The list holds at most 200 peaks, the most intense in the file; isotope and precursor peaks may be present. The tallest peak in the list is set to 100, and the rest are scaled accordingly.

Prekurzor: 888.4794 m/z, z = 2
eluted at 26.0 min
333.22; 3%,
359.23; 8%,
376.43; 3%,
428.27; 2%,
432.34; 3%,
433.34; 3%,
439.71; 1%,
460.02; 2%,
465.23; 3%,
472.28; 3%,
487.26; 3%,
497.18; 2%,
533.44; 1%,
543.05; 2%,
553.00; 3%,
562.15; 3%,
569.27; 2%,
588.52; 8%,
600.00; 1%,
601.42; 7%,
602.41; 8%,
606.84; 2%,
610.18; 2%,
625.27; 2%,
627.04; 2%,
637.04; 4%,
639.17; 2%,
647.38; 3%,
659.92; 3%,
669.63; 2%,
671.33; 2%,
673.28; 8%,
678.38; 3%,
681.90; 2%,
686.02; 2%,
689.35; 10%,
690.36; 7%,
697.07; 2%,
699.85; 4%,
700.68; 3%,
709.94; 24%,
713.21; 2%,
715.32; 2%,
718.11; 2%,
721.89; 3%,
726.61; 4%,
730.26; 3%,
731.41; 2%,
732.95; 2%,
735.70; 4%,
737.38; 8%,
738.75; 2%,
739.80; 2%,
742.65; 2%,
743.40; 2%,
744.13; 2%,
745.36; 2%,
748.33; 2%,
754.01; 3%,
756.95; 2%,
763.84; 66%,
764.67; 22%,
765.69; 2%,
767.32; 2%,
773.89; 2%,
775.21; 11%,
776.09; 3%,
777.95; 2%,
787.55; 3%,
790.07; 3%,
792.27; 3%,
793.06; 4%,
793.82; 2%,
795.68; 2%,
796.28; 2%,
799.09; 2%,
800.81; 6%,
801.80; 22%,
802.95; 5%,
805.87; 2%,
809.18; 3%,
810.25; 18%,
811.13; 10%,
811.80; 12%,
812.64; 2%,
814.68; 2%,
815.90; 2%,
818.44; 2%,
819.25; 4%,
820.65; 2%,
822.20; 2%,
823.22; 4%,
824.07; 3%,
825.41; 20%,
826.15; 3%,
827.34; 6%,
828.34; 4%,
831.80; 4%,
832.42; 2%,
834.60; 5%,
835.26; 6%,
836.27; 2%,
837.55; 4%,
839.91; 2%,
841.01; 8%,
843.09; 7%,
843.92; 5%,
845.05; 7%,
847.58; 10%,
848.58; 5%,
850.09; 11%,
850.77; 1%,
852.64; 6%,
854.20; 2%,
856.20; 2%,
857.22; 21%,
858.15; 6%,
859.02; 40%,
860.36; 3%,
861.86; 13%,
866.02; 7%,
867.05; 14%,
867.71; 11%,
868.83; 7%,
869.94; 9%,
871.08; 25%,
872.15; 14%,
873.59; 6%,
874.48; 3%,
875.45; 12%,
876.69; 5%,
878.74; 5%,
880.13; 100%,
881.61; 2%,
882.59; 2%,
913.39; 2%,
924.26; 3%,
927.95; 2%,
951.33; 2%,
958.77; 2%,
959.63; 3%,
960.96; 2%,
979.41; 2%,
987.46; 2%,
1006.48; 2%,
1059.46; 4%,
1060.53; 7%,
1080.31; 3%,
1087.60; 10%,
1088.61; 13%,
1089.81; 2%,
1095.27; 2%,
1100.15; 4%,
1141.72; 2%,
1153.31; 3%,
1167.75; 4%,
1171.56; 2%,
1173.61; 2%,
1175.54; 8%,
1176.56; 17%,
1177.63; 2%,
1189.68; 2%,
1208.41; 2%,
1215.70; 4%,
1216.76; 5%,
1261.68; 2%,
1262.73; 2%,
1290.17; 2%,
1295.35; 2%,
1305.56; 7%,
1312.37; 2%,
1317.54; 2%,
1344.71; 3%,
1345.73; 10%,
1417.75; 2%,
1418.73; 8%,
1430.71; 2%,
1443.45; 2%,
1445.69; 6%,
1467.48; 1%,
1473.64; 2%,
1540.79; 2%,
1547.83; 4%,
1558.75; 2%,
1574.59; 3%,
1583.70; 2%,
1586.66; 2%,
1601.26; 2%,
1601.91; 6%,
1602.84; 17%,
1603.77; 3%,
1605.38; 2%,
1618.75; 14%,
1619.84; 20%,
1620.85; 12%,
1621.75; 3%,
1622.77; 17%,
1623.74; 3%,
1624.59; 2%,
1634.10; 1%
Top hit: [TMT6plex]-ELEK[TMT6plex]EQEQER
Confidence: strong
Calculated mass: 1774.9467 Da
Explained intensity: 6%
Bond coverage: 8 of 9
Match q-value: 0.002
From protein: Protein PRRC2C (PRRC2C, Q9Y520)
Residues: 518-527
Species: Homo sapiens
Peak assignments:
1087.60	b5
689.35	y5
359.23	b1
1175.54	y7
601.42	b3
1601.91	b9
1215.70	b6
432.34	y3
472.28	b2
1344.71	b7
671.33	y5-18
818.44	y6

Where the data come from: Origin (species): Homo sapiens. Sample conditions: fraction: 5. Proteins were subjected to digestion with trypsin. Mass spectrometer Orbitrap Fusion Lumos, fragmentation CID. The fragment scans are low resolution (about ±0.5 m/z).